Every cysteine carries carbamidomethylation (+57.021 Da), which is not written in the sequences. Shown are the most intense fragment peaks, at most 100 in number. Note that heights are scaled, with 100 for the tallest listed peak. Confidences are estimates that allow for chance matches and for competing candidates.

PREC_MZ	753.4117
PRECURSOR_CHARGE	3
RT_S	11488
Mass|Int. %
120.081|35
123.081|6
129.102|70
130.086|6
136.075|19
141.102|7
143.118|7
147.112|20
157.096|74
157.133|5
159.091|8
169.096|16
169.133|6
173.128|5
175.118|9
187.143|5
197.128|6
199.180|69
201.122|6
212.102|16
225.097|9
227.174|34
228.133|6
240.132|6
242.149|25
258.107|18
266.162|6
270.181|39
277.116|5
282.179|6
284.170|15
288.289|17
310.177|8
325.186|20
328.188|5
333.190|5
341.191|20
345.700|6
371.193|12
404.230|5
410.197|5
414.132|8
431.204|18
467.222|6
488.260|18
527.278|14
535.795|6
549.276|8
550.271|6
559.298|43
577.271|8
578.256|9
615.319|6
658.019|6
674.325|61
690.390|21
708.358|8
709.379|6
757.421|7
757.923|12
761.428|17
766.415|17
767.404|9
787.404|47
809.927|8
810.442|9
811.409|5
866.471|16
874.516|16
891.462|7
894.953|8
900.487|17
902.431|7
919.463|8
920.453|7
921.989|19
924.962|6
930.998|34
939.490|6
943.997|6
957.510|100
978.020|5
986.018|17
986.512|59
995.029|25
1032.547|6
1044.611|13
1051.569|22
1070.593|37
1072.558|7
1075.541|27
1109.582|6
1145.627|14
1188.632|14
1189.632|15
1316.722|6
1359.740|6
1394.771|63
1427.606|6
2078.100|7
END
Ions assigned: 147.11 y1 +K | 284.17 y2 +H | 341.19 y3 +G | 488.26 y4 +F | 559.30 y5 +A | 674.33 y6 +D | 787.40 y7 +L | 900.49 y8 +L | 957.51 y9 +G | 1070.59 y10 +I | 535.80 y10++ | 1394.77 y13 +PNI | 766.42 y14++ +H | 809.93 y15++ +S | 866.47 y16++ +L | 931.00 y17++ +E | 995.03 y18++ +Q | 1051.57 y19++ +L | 157.10 b1 +(+43.01)-L | 270.18 b2 +L | 527.28 b4 +QE | 1075.54 b9 | 1188.63 b10 +I | 130.09 y1-NH3 | 266.16 y2-H2O | 939.49 y9-H2O | 757.42 y14-H2O++ | 921.99 y17-H2O++ | 986.02 y18-H2O++ | 986.51 y18-NH3++ | 709.38 b6-H2O | 129.10 a1 | 173.13 internal LS-CO | 199.18 internal II-CO | 201.12 internal LS | 212.10 internal PN | 225.10 internal SH | 227.17 internal II | 228.13 internal NI | 242.15 internal LQ | 258.11 internal QE | 325.19 internal PNI | 371.19 internal LQE | 467.22 internal ELSH | 120.08 F immonium | 757.92 y14-H2O++ 13C | 1189.63 b10 13C
Putative IDs:
#1 (+43.01)-LLQELSHPNIIGLLDAFGHK 0.99
PTMs: carbamylation on the N-terminus; Error: -3.8 ppm; Backbone bonds with an ion: 18 of 19; Protein: Cyclin-dependent kinase 7 (CDK7, P50613); Location: 65-84; Observed mass: 2257.213 Da; Order taken from the database: P8-N9

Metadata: Species: Homo sapiens. Sample details: run type: fraction series; strain: HEK293; material: cells; dose: 1 mg peptide; fraction: 03. The peptides come from proteins digested with trypsin. Fragmentation mode: HCD.